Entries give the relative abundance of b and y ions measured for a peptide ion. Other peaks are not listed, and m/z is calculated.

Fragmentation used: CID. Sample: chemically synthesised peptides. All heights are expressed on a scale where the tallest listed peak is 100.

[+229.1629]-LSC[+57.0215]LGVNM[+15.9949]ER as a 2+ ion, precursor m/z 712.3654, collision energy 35
304.162	7	y2
343.254	59	b1
361.169	1	y6++
417.711	1	y7++
430.286	32	b2
451.197	5	y3
541.242	1	y9++
565.240	13	y4
590.317	45	b3
664.308	11	y5
721.330	17	y6
760.422	44	b5
834.414	21	y7
859.491	100	b6
973.534	47	b7
994.444	17	y8
1081.476	80	y9
1120.569	12	b8
1249.612	45	b9

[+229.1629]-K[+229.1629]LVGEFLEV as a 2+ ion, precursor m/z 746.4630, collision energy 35
428.805	1	b4++
493.326	21	b5++
566.860	39	b6++
587.428	3	b1
623.402	50	b7++
687.924	100	b8++
700.512	4	b2
799.581	4	b3
856.602	1	b4
985.645	4	b5
1132.713	3	b6
1245.797	3	b7

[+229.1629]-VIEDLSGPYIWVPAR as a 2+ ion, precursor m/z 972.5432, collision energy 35
329.239	19	b1
343.209	12	y3
442.323	23	b2
571.365	20	b3
628.357	17	y5
629.851	4	y11++
686.392	100	b4
687.364	22	y12++
741.441	6	y6
751.886	4	y13++
799.476	24	b5
886.508	25	b6
904.504	2	y7
943.530	18	b7
1001.557	19	y8
1040.583	2	b8
1058.578	36	y9
1145.610	42	y10
1203.646	13	b9
1258.694	85	y11
1316.730	20	b10
1373.721	24	y12
1502.809	31	b11
1601.878	16	b12
1615.848	33	y14
1769.968	3	b14

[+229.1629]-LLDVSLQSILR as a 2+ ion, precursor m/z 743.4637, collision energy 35
343.254	19	b1
401.287	1	y3
456.338	13	b2
488.319	4	y4
571.365	100	b3
572.340	21	y10++
616.378	5	y5
670.434	14	b4
729.462	4	y6
757.466	11	b5
816.494	19	y7
870.550	11	b6
915.562	97	y8
998.608	11	b7
1030.589	29	y9
1085.640	8	b8
1143.673	36	y10
1198.724	4	b9
1311.808	9	b10

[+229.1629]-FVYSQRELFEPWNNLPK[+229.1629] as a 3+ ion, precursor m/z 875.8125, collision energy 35
376.276	14	y1
377.239	13	b1
473.328	100	y2
476.307	11	b2
505.785	6	b6++
549.319	10	y7++
570.306	8	b7++
586.413	11	y3
613.840	1	y8++
626.848	8	b8++
639.370	8	b3
687.374	3	y9++
700.456	36	y4
726.402	4	b4
743.916	2	y10++
764.904	68	b10++
813.430	13	b11++
814.498	16	y5
854.461	10	b5
886.488	3	y12++
906.470	13	b12++
950.518	3	y13++
963.491	17	b13++
994.034	5	y14++
1000.578	4	y6
1010.562	2	b6
1020.512	80	b14++
1075.565	27	y15++
1077.055	75	b15++
1097.630	49	y7
1125.099	33	y16++
1139.605	2	b7
1226.673	20	y8
1252.689	5	b8
1373.741	5	y9
1399.757	8	b9
1486.826	3	y10
1528.800	27	b10
1811.932	2	b12

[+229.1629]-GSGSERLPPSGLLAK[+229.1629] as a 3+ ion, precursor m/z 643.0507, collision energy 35
188.642	1	y1++
287.192	3	b1
374.224	4	b2
376.276	30	y1
402.214	100	b6++
431.245	5	b3
447.313	36	y2
457.797	5	y7++
458.756	26	b7++
506.324	86	y8++
507.283	28	b8++
518.277	14	b4
555.809	6	b9++
560.397	37	y3
562.866	7	y9++
599.325	32	b10++
627.836	33	b11++
647.320	7	b5
673.481	9	y4
684.378	25	b12++
705.438	4	y11++
730.502	15	y5
740.920	30	b13++
748.954	3	y12++
776.438	30	b14++
777.464	27	y13++
803.421	7	b6
817.534	10	y6
820.980	15	y14++
914.587	18	y7
916.505	9	b7
1011.640	41	y8
1013.558	10	b8
1124.724	10	y9
1367.748	1	b12
1480.832	1	b13

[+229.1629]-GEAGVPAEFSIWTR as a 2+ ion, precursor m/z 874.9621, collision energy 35
287.192	4	b1
416.234	21	b2
462.246	3	y3
487.271	13	b3
544.293	57	b4
575.330	2	y4
643.361	72	b5
662.362	4	y5
740.414	2	b6
809.430	25	y6
811.451	8	b7
938.473	3	y7
940.494	18	b8
1009.510	3	y8
1087.562	5	b9
1106.563	100	y9
1174.594	7	b10
1205.631	5	y10
1262.653	15	y11
1287.678	10	b11
1333.690	17	y12
1462.733	3	y13
1473.758	2	b12
1574.805	5	b13

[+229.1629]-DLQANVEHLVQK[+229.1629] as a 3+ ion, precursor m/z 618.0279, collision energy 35
345.197	2	b1
376.276	32	y1
427.276	25	y5++
458.281	3	b2
491.798	6	y6++
504.334	59	y2
541.332	4	y7++
568.799	100	b8++
586.340	38	b3
603.403	92	y3
625.341	45	b9++
633.872	3	y9++
657.377	3	b4
674.875	40	b10++
716.487	30	y4
738.904	22	b11++
771.420	15	b5
853.546	12	y5
870.488	11	b6
982.588	5	y6
999.531	39	b7
1081.657	1	y7
1136.590	1	b8

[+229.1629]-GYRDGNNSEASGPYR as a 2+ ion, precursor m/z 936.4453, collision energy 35
287.192	1	b1
435.235	2	y3
450.255	3	b2
492.257	7	y4
503.749	1	b7++
579.289	3	y5
606.356	13	b3
611.786	5	b9++
633.771	8	y12++
647.305	2	b10++
650.326	49	y6
711.821	2	y13++
719.331	5	b12++
721.383	71	b4
767.858	3	b13++
778.405	2	b5
779.368	5	y7
793.353	6	y14++
849.389	21	b14++
866.400	6	y8
892.447	14	b6
980.443	3	y9
1006.490	5	b7
1093.522	2	b8
1094.486	2	y10
1151.508	100	y11
1222.565	38	b9
1266.535	24	y12
1293.602	6	b10
1380.634	6	b11
1437.656	7	b12
1697.772	10	b14

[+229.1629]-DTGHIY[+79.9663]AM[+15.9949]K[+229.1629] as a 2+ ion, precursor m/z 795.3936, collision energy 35
345.197	100	b1
376.276	43	y1
377.208	5	b5++
419.193	2	y4++
446.245	32	b2
475.735	4	y5++
498.723	3	b6++
503.266	37	b3
523.311	11	y2
534.242	2	b7++
544.264	4	y6++
572.775	5	y7++
594.348	22	y3
607.759	3	b8++
623.299	32	y8++
640.325	77	b4
753.409	65	b5
837.378	41	y4
950.462	41	y5
996.439	22	b6
1067.476	21	b7
1087.521	36	y6
1144.542	29	y7
1214.511	20	b8
1245.590	74	y8

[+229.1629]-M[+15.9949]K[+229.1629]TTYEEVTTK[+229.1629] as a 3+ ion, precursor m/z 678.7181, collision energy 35
376.276	20	y1
477.323	40	y2
550.315	20	b5++
578.371	80	y3
614.836	40	b6++
650.845	40	y9++
728.892	100	b8++
779.415	40	b9++

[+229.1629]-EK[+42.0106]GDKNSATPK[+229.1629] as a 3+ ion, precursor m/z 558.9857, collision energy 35
237.168	9	y2++
287.692	5	y3++
359.213	1	b1
376.276	16	y1
415.234	3	b5++
472.256	13	b6++
473.328	100	y2
487.795	3	y7++
515.772	11	b7++
529.318	5	b2
545.309	2	y8++
551.291	10	b8++
573.819	2	y9++
574.376	32	y3
586.340	1	b3
601.814	27	b9++
645.413	14	y4
658.872	1	y10++
701.367	3	b4
732.445	8	y5
829.462	2	b5
846.488	2	y6